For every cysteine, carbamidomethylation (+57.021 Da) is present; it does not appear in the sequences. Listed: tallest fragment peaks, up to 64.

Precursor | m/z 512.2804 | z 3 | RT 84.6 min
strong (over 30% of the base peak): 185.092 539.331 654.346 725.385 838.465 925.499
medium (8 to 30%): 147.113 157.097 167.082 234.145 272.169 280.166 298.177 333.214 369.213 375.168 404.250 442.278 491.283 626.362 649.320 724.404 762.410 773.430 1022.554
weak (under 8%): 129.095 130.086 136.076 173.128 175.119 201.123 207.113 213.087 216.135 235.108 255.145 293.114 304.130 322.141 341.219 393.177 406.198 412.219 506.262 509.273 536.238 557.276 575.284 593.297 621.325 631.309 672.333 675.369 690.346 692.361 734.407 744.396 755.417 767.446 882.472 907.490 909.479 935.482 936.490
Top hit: DKYELIFSPGIPR
Posterior probability: 99%
Molecular formula: C72H111N17O20; Monoisotopic mass: 1533.8191 Da; Precursor error: +0.2 ppm; Bonds covered: 8 of 12; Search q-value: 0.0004; Stretches of unproven order: D1-E4, G10-I11
Peak identities: 136.076: immonium Y, 175.119: y(1)+, 216.135: a(2)+, 255.145: y(2)-NH3+, 272.169: y(2)+, 406.198: internal YEL, 442.278: y(4)+, 536.238: b(4)+, 539.331: y(5)+, 621.325: a(5)+, 626.362: y(6)+, 631.309: b(5)-H2O+, 649.320: b(5)+, 734.407: a(6)+, 744.396: b(6)-H2O+, 755.417: y(7)-H2O+, 762.410: b(6)+, 773.430: y(7)+, 909.479: b(7)+

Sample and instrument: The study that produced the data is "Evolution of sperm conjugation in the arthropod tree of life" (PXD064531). The sample: organism: Cuerna striata; material: spermatostyles (pooled from several males); extract: SDS-PAGE gel slice, in-gel tryptic digest; fraction: gel slice 2. The peptides result from digestion with trypsin. Run on Orbitrap Fusion Lumos.